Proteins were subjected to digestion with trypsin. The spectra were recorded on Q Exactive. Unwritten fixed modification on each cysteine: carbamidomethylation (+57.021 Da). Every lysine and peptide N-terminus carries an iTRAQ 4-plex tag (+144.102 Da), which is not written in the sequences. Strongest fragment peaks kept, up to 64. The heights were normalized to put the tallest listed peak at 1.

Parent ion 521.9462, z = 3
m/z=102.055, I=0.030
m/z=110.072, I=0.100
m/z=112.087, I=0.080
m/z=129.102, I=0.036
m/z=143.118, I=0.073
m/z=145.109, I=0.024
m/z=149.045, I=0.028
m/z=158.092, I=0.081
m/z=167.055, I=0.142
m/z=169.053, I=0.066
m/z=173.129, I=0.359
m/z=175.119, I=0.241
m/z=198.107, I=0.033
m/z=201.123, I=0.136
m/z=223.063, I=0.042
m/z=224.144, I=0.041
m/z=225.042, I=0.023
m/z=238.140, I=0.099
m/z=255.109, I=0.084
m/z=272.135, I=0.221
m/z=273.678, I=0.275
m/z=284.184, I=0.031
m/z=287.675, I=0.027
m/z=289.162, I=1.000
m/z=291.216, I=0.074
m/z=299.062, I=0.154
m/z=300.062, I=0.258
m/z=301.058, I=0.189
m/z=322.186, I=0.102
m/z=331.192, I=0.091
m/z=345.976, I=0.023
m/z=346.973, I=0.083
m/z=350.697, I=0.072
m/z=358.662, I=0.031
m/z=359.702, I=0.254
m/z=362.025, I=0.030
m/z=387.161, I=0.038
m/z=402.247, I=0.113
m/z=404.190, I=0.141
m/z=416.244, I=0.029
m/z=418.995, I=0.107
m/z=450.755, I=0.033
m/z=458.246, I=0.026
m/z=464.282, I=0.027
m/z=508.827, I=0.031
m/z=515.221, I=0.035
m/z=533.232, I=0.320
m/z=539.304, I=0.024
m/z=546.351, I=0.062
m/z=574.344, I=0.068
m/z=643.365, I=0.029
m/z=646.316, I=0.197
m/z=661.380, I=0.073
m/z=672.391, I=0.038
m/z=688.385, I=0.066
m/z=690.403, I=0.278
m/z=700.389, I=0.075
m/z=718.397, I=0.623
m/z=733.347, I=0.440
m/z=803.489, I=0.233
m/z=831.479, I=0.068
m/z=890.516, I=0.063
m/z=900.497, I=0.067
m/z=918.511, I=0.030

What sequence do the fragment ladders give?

Precursor: m/z 521.9462; charge: 3+; neutral mass: 1562.817 Da.

y series | from C-terminus | start H2O + H+ (19.018):
y1 175.119: +156.101 = R
y2 289.162: +114.043 = N
y3 404.190: +115.028 = D
y4 533.232: +129.042 = E
y5 646.316: +113.084 = L/I
y6 733.347: +87.031 = S
Step from the final y ion to the whole peptide (MH+): 830.48 = an open gap

For the b series, read from the N-terminus and start from a proton (1.007):
b ion 574.344: +573.337 = an open gap
b ion 661.380: +87.036 = S
b ion 718.397: +57.017 = G
b ion 831.479: +113.082 = L/I
b ion 918.511: +87.032 = S

Result: [573.337 Da]SGLSLEDNR, incomplete where a mass is shown. Read L as L or I.

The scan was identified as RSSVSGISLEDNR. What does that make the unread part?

573.337: [+144.1021]-RSSV, 573.336 by calculation
Total: 1562.813 Da calculated, 1562.817 Da from the precursor.

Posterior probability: 0.99
Fragment assignments: 102.055 = imm. E | 112.087 = imm. R-NH3 | 145.109 = tag ion | 158.092 = y1-NH3 | 173.129 = int(IS-CO) | 175.119 = y1 | 201.123 = int(IS) | 238.140 = b3^2 | 272.135 = y2-NH3 | 287.675 = b4^2 | 289.162 = y2 | 322.186 = b5-H2O^2 | 331.192 = b5^2 | 350.697 = b6-H2O^2 | 358.662 = y6-NH3^2 | 359.702 = b6^2 | 387.161 = y3-NH3 | 404.190 = y3 | 416.244 = b7^2 | 450.755 = b8-H2O^2 | 458.246 = b3-NH3 | 515.221 = y4-H2O | 533.232 = y4 | 546.351 = a4 | 574.344 = b4 | 643.365 = b5-H2O | 646.316 = y5 | 661.380 = b5 | 690.403 = a6 | 700.389 = b6-H2O | 718.397 = b6 | 733.347 = y6 | 803.489 = a7 | 831.479 = b7 | 890.516 = a8 | 900.497 = b8-H2O | 918.511 = b8